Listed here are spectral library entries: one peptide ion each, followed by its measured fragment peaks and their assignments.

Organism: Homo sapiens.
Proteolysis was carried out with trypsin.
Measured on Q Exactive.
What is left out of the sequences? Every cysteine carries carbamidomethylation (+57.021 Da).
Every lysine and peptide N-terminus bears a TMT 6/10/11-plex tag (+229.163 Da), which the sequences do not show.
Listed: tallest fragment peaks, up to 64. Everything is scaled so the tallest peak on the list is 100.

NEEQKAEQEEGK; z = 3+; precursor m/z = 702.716
110.071 43
156.077 6
158.136 4
175.119 9
175.156 7
176.159 14
188.160 18
225.098 3
229.166 5
230.170 100 intact tag
253.093 6
273.212 4
316.218 5 a1
331.217 6
344.213 10 b1
359.213 16
375.273 3
376.275 23 y1
430.286 3
433.297 20 y2
440.721 7
445.260 6 a2
449.726 7
458.281 3
463.725 5
472.296 8
473.256 10 b2
505.317 5
521.237 6
544.313 4 b5++
562.340 10 y3
572.361 5
574.304 5 a3
579.832 4 b6++
587.323 28
592.350 14
602.297 14 b3
629.344 3
630.353 5
644.349 7 b7++
674.356 9 y4-NH3
691.382 9 y4
693.398 11
708.380 4 b8++
730.355 10 b4
747.382 8
789.381 23
802.415 5 y5-NH3
804.430 4
819.440 8 y5
822.439 6
929.486 3
930.481 8
937.464 5
948.483 6 y6
965.995 4
974.505 8
975.004 15
1001.520 5
1019.524 7 y7
1065.525 4
1130.567 4
1247.627 4
1791.865 4
Assignment confidence: near certain, 99%

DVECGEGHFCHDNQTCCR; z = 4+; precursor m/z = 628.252
110.071 100 H immonium
116.016 9
120.081 7 F immonium
122.071 6
133.043 29 C(cam) immonium
158.092 7 y1-NH3
167.092 13 int GH-CO
175.119 18 y1
178.061 5
181.060 6
188.159 6
195.087 17 int GH
230.170 36 intact tag
248.180 8
253.093 9 int HD
257.139 6
273.212 12
298.096 7 int CH
318.122 13 y2-NH3
321.668 5
335.149 11 y2
336.145 7
342.156 7 int GHF
345.197 79 b1
359.212 8
376.275 13
416.270 24 a2
444.265 54 b2
460.259 6
473.328 11
478.152 6 y3-NH3
495.178 16 y3
510.305 5
536.306 26
543.247 12
545.313 13 a3
557.245 8 b8++
561.307 7
570.381 14
573.307 51 b3
589.302 18
596.227 23 y4
642.328 8
651.332 6
667.433 27
705.342 8 a4
707.258 14 y5-NH3
720.306 12
724.285 9 y5
733.338 12 b4
790.358 15 b5
821.301 7 y6-NH3
838.327 21 y6
891.407 7 a6
911.414 9
919.400 12 b6
936.331 5 y7-NH3
953.353 14 y7
976.422 22 b7
1090.412 6 y8
1097.493 5
1098.496 7
1098.595 6
1250.444 6 y9
Assignment confidence: near certain, 99%

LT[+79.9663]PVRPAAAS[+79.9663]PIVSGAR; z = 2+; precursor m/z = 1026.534
110.071 27
112.086 11 R-NH3 immonium
112.764 6
120.561 6
136.075 8
138.054 11
153.238 6
158.092 9 y1-NH3
167.081 6
175.119 36 y1
175.156 9
176.159 16
183.149 11
188.159 13
211.143 10
227.102 8
229.129 6 y2-NH3
230.170 97 intact tag
245.077 8
245.901 6
248.180 64
260.142 6
286.151 9 y3-NH3
290.669 8
303.175 9 y3
315.259 8 a1
336.202 6
343.254 14 b1
373.183 10 y4-NH3
376.275 17
378.137 6
390.210 13 y4
401.452 7
426.290 42 b2-H3PO4
444.301 11
489.274 8 y5
523.342 7 b3-H3PO4
544.365 10
585.357 8
657.412 7
660.884 7
681.401 9 y7-H2O
699.413 52 y7
716.416 16
737.498 9
779.497 8
908.042 16
920.047 15
928.550 16
929.055 100
937.557 9
938.060 87
947.067 14
987.051 12
1078.598 24 y12-H3PO4
1083.500 6
1096.601 14
1176.710 10
1381.819 8
1414.789 11
1606.036 8
1672.995 7
1863.141 7
1997.127 7
Assignment confidence: near certain, 99%

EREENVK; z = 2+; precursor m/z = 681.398
158.136 5
159.133 4
175.156 6
176.159 13
188.159 18
230.170 100 intact tag
273.212 11
301.207 15
323.191 6
331.218 6 a1
359.212 12 b1
376.275 26 y1
402.255 8
430.250 16
433.296 13
473.294 13
487.271 10
498.290 4 b2-NH3
502.289 7 y6++
515.318 5 b2
530.313 7
543.349 5
544.327 7
558.308 13
561.355 38
589.386 8 y3
599.339 4
602.833 4
616.365 4 a3
621.368 5
627.328 5 b3-NH3
630.382 4
644.360 4 b3
658.371 8
660.387 4
664.368 11
672.879 25 precursor-NH3++
676.381 12
686.365 13
704.378 6
718.434 5 y4
729.419 5
745.402 6 a4
756.369 9 b4-NH3
773.396 8 b4
801.392 27
842.418 5
847.475 5 y5
870.415 9 b5-NH3
887.441 7 b5
932.506 5
941.494 4
958.515 9
969.483 6 b6-NH3
987.505 4
1004.520 15
1132.608 6
1144.614 5
1169.602 6
1170.598 7
1186.626 20
1187.624 22
1203.652 40
1204.651 67
Assignment confidence: very likely, 90%

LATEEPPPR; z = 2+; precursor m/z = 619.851
110.071 23
112.087 6 R-NH3 immonium
115.086 5
116.070 5
120.081 12
136.076 6
140.081 3
158.092 6 y1-NH3
175.119 30 y1
175.155 3
176.159 7
188.159 9
195.112 9 int PP
209.103 3
212.139 10
213.086 3 int TE-H2O
213.123 5
230.170 68 intact tag
231.097 2 int TE
248.639 3
255.144 11 y2-NH3
272.171 10 y2
309.191 12
310.176 6
315.259 14 a1
343.253 23 b1
352.197 30 y3-NH3
367.229 6
369.224 14 y3
376.275 8
386.296 4 a2
406.245 6
414.291 15 b2
424.255 2
448.266 3 y4-H2O
449.250 21 y4-NH3
466.276 100 y4
471.312 3
487.344 4 a3
490.280 2
496.271 6
497.328 5 b3-H2O
515.339 15 b3
555.264 3
567.308 7
595.318 4 y5
600.354 4
616.386 10 a4
626.369 5 b4-H2O
627.302 2
644.380 40 b4
720.368 3
745.428 16 a5
766.363 3
773.422 52 b5
825.408 4 y7
849.410 3
870.476 2 b6
896.446 8 y8
1009.532 5
1012.474 6
1063.542 4
1080.573 12
1081.573 13
Assignment confidence: near certain, 99%